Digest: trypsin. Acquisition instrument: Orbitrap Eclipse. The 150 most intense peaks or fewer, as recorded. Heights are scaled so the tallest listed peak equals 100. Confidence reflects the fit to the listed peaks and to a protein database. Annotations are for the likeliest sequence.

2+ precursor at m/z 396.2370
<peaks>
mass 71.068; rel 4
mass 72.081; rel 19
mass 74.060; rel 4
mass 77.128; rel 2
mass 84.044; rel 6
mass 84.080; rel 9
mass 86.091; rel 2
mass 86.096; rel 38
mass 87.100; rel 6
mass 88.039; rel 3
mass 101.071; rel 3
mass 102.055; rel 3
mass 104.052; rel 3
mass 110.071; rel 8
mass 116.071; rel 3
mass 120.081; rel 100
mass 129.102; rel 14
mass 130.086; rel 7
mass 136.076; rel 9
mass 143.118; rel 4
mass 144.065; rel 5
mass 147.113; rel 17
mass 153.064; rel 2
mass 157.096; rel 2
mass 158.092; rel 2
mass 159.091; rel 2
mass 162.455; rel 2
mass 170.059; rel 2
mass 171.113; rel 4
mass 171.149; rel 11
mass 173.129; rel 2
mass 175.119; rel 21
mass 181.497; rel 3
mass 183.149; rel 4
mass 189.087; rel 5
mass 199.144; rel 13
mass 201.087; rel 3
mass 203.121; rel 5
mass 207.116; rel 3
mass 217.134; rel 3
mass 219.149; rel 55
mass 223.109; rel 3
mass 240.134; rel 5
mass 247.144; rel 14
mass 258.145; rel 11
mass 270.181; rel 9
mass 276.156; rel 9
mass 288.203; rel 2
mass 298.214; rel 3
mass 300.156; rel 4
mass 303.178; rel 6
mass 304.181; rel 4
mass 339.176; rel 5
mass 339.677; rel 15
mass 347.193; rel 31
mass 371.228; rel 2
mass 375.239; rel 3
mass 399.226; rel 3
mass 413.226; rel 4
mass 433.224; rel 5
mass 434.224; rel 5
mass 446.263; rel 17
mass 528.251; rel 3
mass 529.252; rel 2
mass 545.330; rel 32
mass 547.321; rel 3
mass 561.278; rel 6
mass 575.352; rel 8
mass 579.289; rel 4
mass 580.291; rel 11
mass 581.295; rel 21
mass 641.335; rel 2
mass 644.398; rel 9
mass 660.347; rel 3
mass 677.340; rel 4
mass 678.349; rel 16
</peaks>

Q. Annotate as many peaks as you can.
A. y1 147.113, y2 276.156, y3 347.193, y4 446.263, y5 545.330, y6 644.398, b2 247.144, y1-18 129.102, y1-17 130.086, y2-18 258.145, a2 219.149, internal VA-28 143.118, internal VA 171.113, internal VV-28 171.149, internal VV 199.144, internal AE 201.087, internal VVA 270.181, internal VVV 298.214, internal VAE 300.156, internal VVAE 399.226, V immonium 72.081, E-18 immonium 84.044, K-17 immonium 84.080, E immonium 102.055, F immonium 120.081

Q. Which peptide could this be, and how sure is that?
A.
- FVVVAEK - very strong

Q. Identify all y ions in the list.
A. y1, y2, y3, y4, y5 and y6.